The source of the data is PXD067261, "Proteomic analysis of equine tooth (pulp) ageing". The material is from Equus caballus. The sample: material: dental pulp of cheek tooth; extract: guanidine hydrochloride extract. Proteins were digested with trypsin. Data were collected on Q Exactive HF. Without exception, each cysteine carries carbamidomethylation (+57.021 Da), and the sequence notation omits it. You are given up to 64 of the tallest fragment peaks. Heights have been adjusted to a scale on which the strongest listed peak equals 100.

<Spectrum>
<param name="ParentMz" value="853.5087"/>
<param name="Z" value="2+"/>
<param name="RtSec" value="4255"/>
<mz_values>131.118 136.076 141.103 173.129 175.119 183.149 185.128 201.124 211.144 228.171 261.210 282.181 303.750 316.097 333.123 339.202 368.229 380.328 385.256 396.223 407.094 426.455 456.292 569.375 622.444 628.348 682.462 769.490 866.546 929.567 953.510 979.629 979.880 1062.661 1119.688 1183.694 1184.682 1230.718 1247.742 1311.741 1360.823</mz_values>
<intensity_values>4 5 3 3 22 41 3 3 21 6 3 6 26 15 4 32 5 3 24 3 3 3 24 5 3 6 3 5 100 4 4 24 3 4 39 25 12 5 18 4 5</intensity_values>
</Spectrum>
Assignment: IAPLQGM(ox)LPSLLAPLR - near certain
Mods: oxidation on M7
Molecular formula: C78H136N20O20S
Precursor error: +4.0 ppm
Protein match: Collagen alpha-3(VI) chain (COL6A3, A0A5F5PTP6)
Organism: Equus caballus
Identified fragments: y(8) = 866.55, internal-PL-CO = 183.15, y(11)-CH4SO = 1119.69, internal-PLQ = 339.20, y(11) = 1183.69, y(3) = 385.26, y(9) = 979.63, y(4) = 456.29, y(1) = 175.12, internal-PL = 211.14, y(12)-CH4SO = 1247.74, b(3) = 282.18, y(5) = 569.38, y(7) = 769.49, y(3)-NH3 = 368.23, y(13)-CH4SO = 1360.82, y(10)-CH4SO = 1062.66, y(12) = 1311.74, internal-QGM(ox) = 333.12, internal-SL-CO = 173.13, b(2) = 185.13, y(6) = 682.46, internal-PLQG = 396.22, internal-SL = 201.12